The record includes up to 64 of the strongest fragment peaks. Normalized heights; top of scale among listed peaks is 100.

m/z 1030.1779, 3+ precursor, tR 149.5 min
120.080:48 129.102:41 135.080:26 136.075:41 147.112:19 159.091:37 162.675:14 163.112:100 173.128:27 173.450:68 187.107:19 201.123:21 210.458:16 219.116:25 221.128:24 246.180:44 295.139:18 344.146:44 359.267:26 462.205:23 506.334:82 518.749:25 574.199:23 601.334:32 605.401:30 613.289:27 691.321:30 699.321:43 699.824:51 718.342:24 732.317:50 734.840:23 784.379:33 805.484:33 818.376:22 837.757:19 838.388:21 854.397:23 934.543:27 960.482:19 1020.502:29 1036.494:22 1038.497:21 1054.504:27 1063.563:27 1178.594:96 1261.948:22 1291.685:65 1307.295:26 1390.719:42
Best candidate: VM(ox)AHSSPQSILDDVAMVLDEEAEVFIVK
Certainty: 85%
Competing matches: VMAHSSPQSILDDVAM(ox)VLDEEAEVFIVK (confidence 15%)
Formula: C135H218N32O46S2
Calculated mass: 3087.5144 Da
Mass error: -0.8 ppm
From protein: RNA-binding protein 25 (RBM25, P49756)
Organism: Homo sapiens
Precursor neutral mass: 3087.512 Da
Marked peaks for the leading candidate: {"1178.594": "y10", "506.334": "y4", "1291.685": "y11", "699.824": "b13(2+) 13C", "120.080": "imm. F", "246.180": "y2", "344.146": "int. LDD", "699.321": "b13(2+)", "1390.719": "y12", "129.102": "y1-18", "784.379": "b15(2+)", "805.484": "y7", "605.401": "y5", "934.543": "y8", "173.128": "int. SI-28", "1063.563": "y9", "1054.504": "b10", "359.267": "y3", "518.749": "b10-18(2+)", "219.116": "a2", "854.397": "b8", "462.205": "b9-18(2+)", "1036.494": "b10-18", "201.123": "int. SI", "147.112": "y1"}

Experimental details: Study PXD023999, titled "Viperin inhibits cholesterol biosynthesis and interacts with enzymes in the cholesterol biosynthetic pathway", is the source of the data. Species: Homo sapiens. Conditions of this sample: strain: HEK293T; material: cells; genotype: 3x-FLAG empty vector; treatment: anti-FLAG pull-down; extract: anti-FLAG immunoprecipitation. Digestion protease: trypsin. Instrument and fragmentation method: Orbitrap Fusion, HCD.